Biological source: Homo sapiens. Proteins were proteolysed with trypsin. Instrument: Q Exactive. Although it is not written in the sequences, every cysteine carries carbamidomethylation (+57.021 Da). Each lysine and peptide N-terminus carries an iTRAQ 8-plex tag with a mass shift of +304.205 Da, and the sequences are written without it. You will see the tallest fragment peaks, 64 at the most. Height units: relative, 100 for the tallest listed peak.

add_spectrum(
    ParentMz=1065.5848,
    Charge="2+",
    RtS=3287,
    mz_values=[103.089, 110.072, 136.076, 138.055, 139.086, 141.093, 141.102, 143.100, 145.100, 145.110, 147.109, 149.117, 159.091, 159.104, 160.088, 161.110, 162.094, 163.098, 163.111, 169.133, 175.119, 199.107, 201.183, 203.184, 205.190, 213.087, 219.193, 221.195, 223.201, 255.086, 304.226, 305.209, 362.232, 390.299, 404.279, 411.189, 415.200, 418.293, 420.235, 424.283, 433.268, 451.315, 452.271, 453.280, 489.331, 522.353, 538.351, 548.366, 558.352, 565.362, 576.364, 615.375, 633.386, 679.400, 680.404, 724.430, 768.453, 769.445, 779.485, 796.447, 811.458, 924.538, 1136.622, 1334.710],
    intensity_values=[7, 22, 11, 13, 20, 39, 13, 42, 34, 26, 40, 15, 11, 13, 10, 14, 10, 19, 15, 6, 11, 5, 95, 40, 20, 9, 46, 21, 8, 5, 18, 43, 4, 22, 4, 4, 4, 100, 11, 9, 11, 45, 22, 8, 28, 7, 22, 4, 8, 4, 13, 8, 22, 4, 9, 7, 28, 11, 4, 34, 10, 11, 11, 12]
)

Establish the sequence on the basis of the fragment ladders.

Since the precursor at m/z 1065.5848 has charge 2+, its neutral mass is 2129.155 Da.

The y series is read from the C-terminus and starts from water plus a proton (19.018):
y1 451.315: +432.297 = K(+304.21)
y2 538.351: +87.036 = S
y3 724.430: +186.079 = W
y4 811.458: +87.028 = S
y5 924.538: +113.080 = L/I
y7 1136.622: +212.084 = maybe D + P; order not shown
y9 1334.710: +198.088 = maybe P + T; order not shown
From the last y ion to the whole peptide (MH+): 795.45 = residues not identified by this step

b series from the N-terminal end, starting value H+ (1.007):
b1 418.293: +417.286 = L/I with the terminal +304.21
b2 489.331: +71.038 = A
b3 576.364: +87.033 = S
b4 633.386: +57.022 = G
b5 796.447: +163.061 = Y

These steps get as far as LASGY<gap 198.088><gap 212.084>LSWSK, leaving the gaps open. Leu and Ile weigh the same, so both are written L.

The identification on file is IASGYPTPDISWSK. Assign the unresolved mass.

Gap 198.088 -> PT (198.100)
Gap 212.084 -> PD (212.080)
Peptide mass: 2129.162 Da (calculated).

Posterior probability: 0.99
Marked peaks: 136.076 -> Y immonium; 159.091 -> W immonium; 305.209 -> tag ion; 390.299 -> a1; 411.189 -> PTPD internal; 418.293 -> b1; 451.315 -> y1; 489.331 -> b2; 538.351 -> y2; 548.366 -> a3; 558.352 -> b3-H2O; 576.364 -> b3; 615.375 -> b4-H2O; 633.386 -> b4; 724.430 -> y3; 768.453 -> a5; 796.447 -> b5; 811.458 -> y4; 924.538 -> y5; 1136.622 -> y7; 1334.710 -> y9